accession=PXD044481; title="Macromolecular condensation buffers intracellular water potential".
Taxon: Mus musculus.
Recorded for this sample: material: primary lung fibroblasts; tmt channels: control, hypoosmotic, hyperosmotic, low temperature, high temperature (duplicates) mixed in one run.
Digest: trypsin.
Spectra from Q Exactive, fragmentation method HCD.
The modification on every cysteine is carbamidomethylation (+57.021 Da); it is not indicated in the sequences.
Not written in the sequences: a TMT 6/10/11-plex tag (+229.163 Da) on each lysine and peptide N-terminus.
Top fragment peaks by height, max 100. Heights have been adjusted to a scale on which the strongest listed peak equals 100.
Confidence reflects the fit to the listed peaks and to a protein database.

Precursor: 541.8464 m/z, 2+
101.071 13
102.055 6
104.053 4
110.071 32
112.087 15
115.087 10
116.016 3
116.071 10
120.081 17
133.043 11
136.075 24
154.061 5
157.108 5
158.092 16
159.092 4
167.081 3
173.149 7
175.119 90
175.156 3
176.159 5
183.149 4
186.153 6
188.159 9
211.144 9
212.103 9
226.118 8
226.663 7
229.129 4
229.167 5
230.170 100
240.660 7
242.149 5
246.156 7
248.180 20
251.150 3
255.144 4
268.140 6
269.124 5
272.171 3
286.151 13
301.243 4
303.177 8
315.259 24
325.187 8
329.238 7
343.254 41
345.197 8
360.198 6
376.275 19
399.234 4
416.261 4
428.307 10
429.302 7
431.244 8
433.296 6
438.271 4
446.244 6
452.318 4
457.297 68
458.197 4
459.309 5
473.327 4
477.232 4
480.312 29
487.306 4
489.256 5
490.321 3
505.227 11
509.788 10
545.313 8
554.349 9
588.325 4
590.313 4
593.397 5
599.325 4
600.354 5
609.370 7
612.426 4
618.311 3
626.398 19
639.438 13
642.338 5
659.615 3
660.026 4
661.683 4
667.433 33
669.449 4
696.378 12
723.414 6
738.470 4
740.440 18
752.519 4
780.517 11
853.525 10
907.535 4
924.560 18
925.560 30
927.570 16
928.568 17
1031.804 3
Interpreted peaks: y1 +R 175.119, y2 +Q 303.177, y3 +I 416.261, y5 +PL 626.398, y6 +N 740.440, b1 +L 343.254, b2 +N 457.297, b3 +P 554.349, b4 +L 667.433, b5 +I 780.517, y1-H2O 157.108, y1-NH3 158.092, y2-NH3 286.151, y3-NH3 399.234, y5-NH3 609.370, y6-NH3 723.414, a1 315.259, a2 429.302, a4 639.438, a5 752.519, internal NPL 325.187, internal NPLI 438.271, imm Q 101.071, imm R-NH3 112.087, whole tag 230.170
Hits: {"LNPLIQR": 0.98}
Mods: only the fixed ones | Calculated monoisotopic mass: 1081.6811 Da | Precursor error: -2.6 ppm | Bond coverage: 6 of 6 | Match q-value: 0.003 | Protein: Protein FAM83H (Fam83h, Q148V8) | Location: 665-671 | Organism: Mus musculus